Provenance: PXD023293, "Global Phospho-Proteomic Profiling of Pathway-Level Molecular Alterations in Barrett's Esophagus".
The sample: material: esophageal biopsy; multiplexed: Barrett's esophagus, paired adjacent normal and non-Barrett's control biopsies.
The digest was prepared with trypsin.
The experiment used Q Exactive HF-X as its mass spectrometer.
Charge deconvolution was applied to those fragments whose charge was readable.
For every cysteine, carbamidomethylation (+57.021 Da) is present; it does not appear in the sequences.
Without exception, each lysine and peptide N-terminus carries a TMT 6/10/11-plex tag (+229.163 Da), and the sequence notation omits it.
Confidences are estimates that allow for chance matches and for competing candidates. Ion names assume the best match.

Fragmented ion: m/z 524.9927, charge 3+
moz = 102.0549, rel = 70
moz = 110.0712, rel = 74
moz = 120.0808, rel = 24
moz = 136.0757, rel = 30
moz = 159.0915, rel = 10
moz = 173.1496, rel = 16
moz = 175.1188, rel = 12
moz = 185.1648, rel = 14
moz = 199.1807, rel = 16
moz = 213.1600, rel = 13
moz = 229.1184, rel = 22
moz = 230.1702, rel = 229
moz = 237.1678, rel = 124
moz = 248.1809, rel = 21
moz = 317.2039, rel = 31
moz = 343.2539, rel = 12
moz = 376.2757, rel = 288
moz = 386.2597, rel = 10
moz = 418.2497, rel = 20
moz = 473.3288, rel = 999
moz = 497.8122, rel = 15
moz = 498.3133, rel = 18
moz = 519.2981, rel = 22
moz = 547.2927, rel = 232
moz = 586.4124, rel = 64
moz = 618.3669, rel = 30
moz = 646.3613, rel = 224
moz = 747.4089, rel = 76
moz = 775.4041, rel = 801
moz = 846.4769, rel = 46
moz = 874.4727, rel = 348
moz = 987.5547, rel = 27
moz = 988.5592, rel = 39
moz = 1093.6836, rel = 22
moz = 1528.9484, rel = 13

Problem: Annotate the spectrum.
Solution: Imm-E at 102.0549, int(VL-CO) at 185.1648, int(VL) at 213.1600, int(EV) at 229.1184, cleaved tag at 230.1702, y2²⁺ at 237.1678, b1 at 317.2039, y1 at 376.2757, b2 at 418.2497, y2 at 473.3288, a3 at 519.2981, b3 at 547.2927, y3 at 586.4124, a4 at 618.3669, b4 at 646.3613, a5 at 747.4089, b5 at 775.4041, a6 at 846.4769, b6 at 874.4727, b7 at 987.5547

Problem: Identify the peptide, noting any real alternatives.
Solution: STEVEVLLPK, 0.99

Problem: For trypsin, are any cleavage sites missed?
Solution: None present.